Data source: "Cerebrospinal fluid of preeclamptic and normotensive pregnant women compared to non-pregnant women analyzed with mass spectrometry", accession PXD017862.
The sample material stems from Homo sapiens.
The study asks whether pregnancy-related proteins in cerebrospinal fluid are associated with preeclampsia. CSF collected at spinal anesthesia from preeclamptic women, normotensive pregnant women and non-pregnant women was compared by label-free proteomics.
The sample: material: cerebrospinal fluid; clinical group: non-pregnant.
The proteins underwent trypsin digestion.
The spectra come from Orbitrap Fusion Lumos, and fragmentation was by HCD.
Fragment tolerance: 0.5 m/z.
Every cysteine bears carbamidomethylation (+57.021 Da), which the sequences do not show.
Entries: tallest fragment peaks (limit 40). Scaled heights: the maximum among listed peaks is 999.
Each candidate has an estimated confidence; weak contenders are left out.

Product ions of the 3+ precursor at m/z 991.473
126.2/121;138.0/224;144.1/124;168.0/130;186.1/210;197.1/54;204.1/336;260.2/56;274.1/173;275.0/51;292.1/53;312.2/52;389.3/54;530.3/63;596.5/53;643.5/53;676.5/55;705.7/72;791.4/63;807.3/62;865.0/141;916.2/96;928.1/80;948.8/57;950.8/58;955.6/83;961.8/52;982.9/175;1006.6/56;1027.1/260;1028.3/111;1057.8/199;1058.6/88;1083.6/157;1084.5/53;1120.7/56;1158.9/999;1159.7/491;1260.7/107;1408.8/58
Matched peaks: 596.5 is y10(2+); 865.0 is y15(2+); 1027.1 is y19(2+); 1083.6 is y20(2+); 807.3 is b7; 1120.7 is b21(2+); 312.2 is b3-H2O
Possible sequences:
* LSENTDFLAPGVSSFTDSNQQ[Deamidated]ESITKR [0.20]
* LSENTDFLAPGVSSFTDSNQ[Deamidated]QESITKR [0.20]
* LSENTDFLAPGVSSFTDSN[Deamidated]QQESITKR [0.15]
The doubt is over which residue is modified.